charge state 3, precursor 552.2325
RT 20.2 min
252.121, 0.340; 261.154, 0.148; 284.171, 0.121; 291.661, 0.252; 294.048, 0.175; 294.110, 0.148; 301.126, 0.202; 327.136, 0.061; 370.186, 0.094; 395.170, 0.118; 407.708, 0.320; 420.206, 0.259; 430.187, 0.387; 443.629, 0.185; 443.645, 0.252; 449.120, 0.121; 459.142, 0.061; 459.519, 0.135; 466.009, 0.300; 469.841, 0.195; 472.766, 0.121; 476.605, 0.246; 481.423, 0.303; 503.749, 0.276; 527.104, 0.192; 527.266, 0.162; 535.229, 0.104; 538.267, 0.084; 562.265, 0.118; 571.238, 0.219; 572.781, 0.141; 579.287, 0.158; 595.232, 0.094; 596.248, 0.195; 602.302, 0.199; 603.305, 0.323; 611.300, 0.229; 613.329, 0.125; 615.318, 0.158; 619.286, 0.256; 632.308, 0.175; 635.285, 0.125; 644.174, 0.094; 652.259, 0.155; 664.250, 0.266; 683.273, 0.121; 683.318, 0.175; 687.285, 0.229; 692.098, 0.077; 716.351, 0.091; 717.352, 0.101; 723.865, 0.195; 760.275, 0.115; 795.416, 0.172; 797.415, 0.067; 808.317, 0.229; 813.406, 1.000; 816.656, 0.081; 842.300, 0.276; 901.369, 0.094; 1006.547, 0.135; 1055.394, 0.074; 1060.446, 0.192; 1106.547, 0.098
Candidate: HYFM[Oxidation]SC[Carbamidomethyl]PNFGHGGK [good]
Modified residues: oxidation on M4 and carbamidomethylation on C6; Molecular formula: C73H99N21O20S2; Error: -3.6 ppm; Protein: Hemopexin (hpxb, A0A1S3MVQ2); Protein positions: 235-248; Residues whose order the peaks leave open: H1-Y2, F3-M4, S5-C6, F9-H11, G12-K14
Fragment assignments: 261.154 [y3], 301.126 [b2], 420.206 [a3], 430.187 [b3-H2O], 595.232 [b4], 602.302 [y6], 664.250 [b5-H2O], 716.351 [y7], 813.406 [y8], 842.300 [b6], 1060.446 [y10]

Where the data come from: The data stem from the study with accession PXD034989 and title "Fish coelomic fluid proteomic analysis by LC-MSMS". Protein digestion was performed with trypsin. Instrument used: timsTOF Pro.